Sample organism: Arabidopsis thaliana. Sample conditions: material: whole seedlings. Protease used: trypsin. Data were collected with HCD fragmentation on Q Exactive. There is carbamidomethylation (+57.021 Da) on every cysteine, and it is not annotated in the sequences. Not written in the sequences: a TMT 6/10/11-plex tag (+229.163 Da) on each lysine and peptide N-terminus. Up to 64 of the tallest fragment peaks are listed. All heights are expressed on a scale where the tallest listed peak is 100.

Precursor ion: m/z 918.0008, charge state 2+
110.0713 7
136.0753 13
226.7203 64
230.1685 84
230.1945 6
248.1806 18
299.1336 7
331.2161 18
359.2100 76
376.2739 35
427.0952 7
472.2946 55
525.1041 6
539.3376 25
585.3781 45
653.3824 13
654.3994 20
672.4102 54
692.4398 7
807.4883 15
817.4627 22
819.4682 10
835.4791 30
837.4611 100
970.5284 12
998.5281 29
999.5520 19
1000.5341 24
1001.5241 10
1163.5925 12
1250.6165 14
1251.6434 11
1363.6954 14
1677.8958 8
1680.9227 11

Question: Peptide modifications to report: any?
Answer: No, none to report.

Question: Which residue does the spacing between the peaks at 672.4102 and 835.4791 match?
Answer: Between the peaks lies a gap of 163.0689, matching tyrosine (Y), for which the residue mass is 163.0633.

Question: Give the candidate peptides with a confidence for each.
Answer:
  EILSYYPSNYK - 0.99

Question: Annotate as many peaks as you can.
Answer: Y immonium at 136.0753, intact tag at 230.1685, internal PSN at 299.1336, a1 at 331.2161, b1 at 359.2100, y1 at 376.2739, b2 at 472.2946, y2 at 539.3376, b3 at 585.3781, y3 at 653.3824, b4-18 at 654.3994, b4 at 672.4102, a5 at 807.4883, b5-18 at 817.4627, b5 at 835.4791, y5 at 837.4611, a6 at 970.5284, b6 at 998.5281, y6 at 1000.5341, y6 M+1 at 1001.5241, y7 at 1163.5925, y8 at 1250.6165, y9 at 1363.6954

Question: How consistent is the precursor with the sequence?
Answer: The calculated m/z comes out at 918.0032, for an error of -2.6 ppm.

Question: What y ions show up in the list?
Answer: y1, y2, y3, y5, y6, y7, y8 and y9.